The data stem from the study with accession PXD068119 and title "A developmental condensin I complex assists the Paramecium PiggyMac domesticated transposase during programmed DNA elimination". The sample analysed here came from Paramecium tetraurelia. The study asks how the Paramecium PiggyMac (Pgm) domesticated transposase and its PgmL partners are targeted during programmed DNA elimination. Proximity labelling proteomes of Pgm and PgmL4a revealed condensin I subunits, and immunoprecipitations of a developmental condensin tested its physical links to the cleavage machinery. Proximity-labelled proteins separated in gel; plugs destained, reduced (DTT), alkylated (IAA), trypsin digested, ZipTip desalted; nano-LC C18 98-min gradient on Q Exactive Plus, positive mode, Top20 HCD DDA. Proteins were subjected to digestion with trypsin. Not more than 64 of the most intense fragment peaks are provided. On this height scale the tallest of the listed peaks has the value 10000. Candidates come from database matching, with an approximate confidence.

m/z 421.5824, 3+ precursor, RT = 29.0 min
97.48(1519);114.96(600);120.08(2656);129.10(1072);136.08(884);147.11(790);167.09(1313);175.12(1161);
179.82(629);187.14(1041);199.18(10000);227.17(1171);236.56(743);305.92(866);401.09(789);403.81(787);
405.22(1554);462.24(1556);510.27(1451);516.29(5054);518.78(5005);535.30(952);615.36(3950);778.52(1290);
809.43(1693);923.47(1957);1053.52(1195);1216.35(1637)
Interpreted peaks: 175.12 (y1), 516.29 (y4), 615.36 (y5), 809.43 (y6), 405.22 (y6²⁺), 923.47 (y7), 462.24 (y7²⁺), 518.78 (y8²⁺), 227.17 (b2), 510.27 (y8-NH3²⁺), 199.18 (a2), 535.30 (internal IINH(cam))
Proposed sequence: LIINH(cam)VQVNR (90%)
Modified residues: carbamidomethylation on H5; Formula: C55H95N19O15; Share of listed intensity explained: 67%; Backbone bonds with an ion: 6 of 9; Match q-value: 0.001; Residues the ladder does not order: Q7-N9